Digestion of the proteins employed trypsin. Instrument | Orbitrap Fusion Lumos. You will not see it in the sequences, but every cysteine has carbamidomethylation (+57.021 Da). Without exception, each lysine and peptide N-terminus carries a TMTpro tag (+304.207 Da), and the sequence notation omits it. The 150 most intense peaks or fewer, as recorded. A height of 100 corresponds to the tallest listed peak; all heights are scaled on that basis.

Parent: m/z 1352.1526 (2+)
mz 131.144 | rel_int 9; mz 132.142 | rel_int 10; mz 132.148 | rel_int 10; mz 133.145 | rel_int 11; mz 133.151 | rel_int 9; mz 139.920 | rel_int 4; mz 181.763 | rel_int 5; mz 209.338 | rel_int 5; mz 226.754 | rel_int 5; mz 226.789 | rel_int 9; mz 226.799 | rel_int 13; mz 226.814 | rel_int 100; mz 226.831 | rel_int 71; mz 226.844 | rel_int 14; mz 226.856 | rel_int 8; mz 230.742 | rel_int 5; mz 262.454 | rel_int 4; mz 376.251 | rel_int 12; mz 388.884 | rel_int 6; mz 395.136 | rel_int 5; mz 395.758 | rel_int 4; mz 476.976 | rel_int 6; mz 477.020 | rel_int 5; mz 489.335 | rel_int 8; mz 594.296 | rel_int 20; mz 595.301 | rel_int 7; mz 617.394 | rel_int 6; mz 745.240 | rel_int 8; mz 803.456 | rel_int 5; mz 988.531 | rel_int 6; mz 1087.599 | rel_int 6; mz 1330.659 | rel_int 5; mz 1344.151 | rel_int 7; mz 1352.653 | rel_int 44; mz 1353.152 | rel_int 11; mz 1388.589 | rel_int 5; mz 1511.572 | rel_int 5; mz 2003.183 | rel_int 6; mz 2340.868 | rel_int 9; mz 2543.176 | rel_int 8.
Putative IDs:
* ALQGEQGVVECAYVEGDGQYAR [0.90]
Calculated mass: 2702.2931 Da
Precursor mass error: -0.9 ppm
Intensity explained: 25%
Peaks accounted for: reporter ion (131.144) | reporter ion (132.142) | reporter ion (132.148) | reporter ion (133.145) | reporter ion (133.151) | b1 (376.251) | b2 (489.335) | y5 (594.296) | y5 isotope (595.301) | b3 (617.394) | b5 (803.456) | b7 (988.531) | b8 (1087.599) | y12 (1388.589)